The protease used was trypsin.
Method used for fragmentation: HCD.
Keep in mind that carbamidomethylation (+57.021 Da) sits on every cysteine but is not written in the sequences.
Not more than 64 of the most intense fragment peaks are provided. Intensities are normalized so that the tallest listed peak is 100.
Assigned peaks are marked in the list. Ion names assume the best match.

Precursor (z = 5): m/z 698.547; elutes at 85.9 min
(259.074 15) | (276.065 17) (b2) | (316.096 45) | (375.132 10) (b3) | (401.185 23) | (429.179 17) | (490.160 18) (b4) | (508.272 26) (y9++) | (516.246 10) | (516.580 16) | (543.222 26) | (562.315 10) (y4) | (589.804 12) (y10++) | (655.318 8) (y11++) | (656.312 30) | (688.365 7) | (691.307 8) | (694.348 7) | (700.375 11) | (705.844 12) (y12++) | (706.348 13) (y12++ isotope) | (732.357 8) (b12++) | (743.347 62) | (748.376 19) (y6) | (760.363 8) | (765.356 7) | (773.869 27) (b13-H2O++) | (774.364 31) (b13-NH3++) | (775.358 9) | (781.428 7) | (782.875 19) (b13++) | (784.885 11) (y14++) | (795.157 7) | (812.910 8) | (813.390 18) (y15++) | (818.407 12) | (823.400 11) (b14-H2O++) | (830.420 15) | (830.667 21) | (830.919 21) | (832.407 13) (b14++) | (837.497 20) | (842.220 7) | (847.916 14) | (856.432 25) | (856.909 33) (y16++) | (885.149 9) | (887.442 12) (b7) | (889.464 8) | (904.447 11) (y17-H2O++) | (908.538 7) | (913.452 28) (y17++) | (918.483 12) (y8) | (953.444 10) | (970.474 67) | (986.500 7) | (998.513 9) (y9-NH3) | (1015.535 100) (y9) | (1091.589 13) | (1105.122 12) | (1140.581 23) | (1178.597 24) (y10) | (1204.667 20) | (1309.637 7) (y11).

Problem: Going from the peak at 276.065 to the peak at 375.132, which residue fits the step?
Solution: That is a gap of 99.067, so it matches valine (V) (residue mass 99.068).

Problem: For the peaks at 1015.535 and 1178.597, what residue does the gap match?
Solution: gap=163.062; residue=tyrosine (Y); residue mass=163.063

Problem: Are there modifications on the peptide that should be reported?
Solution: No, none to report.

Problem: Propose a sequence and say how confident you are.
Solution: CDVDIRKDLYANTVLSGGTTMYPGIADRMQK
Match probability: 99%

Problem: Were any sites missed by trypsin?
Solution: 3 missed, following R6, K7 and R28.